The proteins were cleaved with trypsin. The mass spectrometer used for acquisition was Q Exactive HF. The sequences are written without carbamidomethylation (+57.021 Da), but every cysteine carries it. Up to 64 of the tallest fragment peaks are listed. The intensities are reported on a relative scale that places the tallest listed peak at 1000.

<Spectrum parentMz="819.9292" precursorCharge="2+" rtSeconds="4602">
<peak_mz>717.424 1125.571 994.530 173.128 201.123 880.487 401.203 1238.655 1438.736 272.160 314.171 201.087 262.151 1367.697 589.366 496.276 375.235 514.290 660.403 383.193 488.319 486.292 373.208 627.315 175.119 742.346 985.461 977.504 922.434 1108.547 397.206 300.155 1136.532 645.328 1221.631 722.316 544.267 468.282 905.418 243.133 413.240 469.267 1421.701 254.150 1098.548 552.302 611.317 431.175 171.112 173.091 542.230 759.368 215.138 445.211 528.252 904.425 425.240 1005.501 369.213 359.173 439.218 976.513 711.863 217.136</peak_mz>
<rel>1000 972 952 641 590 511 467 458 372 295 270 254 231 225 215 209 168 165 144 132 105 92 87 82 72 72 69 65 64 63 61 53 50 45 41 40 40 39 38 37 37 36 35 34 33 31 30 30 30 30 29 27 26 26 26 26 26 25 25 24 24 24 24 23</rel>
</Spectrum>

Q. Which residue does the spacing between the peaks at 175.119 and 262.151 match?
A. A residue mass of 87.032, that of serine (S), matches the observed gap of 87.032.

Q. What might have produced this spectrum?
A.
#1 TVAELMNYGATLLSR (99%)

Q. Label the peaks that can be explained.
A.
175.119,y1
262.151,y2
375.235,y3
488.319,y4
589.366,y5
660.403,y6
717.424,y7
880.487,y8
994.530,y9
1125.571,y10
1238.655,y11
1367.697,y12
1438.736,y13
201.123,b2
272.160,b3
401.203,b4
514.290,b5
645.328,b6
759.368,b7
922.434,b8
976.513,y9-H2O
977.504,y9-NH3
1108.547,y10-NH3
1221.631,y11-NH3
611.317,y11-NH3++
1421.701,y13-NH3
254.150,b3-H2O
383.193,b4-H2O
496.276,b5-H2O
627.315,b6-H2O
742.346,b7-NH3
904.425,b8-H2O
173.128,a2
373.208,a4
486.292,a5
171.112,int VA
173.091,int AT
201.087,int AE
215.138,int TL
243.133,int EL
300.155,int VAE
314.171,int AEL
359.173,int LMN
413.240,int VAEL
445.211,int AELM